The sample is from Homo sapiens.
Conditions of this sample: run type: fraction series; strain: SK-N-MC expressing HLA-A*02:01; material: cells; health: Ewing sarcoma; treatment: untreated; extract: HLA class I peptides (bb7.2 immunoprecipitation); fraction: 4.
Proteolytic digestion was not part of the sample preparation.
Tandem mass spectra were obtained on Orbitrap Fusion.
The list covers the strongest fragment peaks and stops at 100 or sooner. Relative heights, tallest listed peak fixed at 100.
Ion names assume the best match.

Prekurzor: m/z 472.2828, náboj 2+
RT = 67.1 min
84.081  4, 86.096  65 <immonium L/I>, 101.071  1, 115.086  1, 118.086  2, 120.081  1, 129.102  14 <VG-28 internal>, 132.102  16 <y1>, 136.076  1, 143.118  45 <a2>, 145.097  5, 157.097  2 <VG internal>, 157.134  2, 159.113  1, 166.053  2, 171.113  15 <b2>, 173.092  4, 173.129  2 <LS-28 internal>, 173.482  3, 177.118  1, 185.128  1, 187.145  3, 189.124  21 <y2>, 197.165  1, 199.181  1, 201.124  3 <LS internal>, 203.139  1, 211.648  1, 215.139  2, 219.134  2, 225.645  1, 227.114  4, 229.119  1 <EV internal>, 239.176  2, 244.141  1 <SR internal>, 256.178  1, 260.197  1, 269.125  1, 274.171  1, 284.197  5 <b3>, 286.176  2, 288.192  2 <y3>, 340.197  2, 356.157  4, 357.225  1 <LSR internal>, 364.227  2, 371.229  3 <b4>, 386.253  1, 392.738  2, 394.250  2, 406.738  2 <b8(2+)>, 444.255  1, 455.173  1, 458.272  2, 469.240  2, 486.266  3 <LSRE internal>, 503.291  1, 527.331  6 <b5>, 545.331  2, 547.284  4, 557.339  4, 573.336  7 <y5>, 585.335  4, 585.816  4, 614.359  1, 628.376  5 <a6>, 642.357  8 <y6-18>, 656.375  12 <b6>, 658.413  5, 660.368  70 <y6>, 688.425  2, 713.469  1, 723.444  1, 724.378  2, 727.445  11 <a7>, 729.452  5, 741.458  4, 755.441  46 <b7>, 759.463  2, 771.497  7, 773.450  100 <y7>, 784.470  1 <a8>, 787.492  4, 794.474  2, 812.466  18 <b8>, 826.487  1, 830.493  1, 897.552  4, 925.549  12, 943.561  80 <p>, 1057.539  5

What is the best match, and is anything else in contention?
1. GLLSREVGL [99%]
Another precursor seems to contribute: TALLKIEGV, 2+, precursor 472.30. Ions: y1 118.086, b2 173.092, b3 286.176, y5 545.331, y6 658.413, y7 771.497